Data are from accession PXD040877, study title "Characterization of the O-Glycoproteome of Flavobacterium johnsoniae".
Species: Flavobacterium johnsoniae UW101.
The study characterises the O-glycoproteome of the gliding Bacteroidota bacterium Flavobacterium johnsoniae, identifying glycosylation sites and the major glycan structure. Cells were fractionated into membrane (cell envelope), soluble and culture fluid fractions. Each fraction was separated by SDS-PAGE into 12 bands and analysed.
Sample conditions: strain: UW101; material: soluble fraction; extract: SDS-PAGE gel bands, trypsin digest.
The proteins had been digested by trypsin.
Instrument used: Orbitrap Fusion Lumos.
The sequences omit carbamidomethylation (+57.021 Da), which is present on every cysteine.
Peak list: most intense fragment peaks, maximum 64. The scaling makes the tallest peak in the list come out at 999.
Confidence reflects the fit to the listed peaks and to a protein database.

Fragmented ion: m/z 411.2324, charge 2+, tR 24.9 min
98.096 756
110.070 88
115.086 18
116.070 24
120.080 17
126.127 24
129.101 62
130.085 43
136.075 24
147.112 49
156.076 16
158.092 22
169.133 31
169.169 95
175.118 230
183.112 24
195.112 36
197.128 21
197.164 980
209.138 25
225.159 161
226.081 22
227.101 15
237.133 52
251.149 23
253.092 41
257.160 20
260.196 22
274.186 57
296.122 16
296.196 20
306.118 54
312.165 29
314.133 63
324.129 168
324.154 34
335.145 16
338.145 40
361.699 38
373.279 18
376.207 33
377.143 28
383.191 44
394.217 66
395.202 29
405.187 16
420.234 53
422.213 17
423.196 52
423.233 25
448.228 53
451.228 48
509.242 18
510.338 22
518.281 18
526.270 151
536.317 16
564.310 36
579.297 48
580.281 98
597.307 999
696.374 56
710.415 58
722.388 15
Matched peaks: 98.096 -> a1, 110.070 -> imm(H), 158.092 -> y1-NH3, 175.118 -> y1, 197.164 -> a2, 209.138 -> internal HV-CO, 225.159 -> b2, 237.133 -> internal HV, 253.092 -> internal DH, 257.160 -> y2-NH3, 274.186 -> y2, 296.196 -> b3, 324.129 -> internal ADH, 394.217 -> y3-NH3, 423.196 -> internal VADH, 509.242 -> y4-NH3, 526.270 -> y4, 579.297 -> y5-H2O, 580.281 -> y5-NH3, 597.307 -> y5, 696.374 -> y6
Candidate: (+26)-VVADHVR
Chance of being right: 70%
Precursor neutral mass: 820.450 Da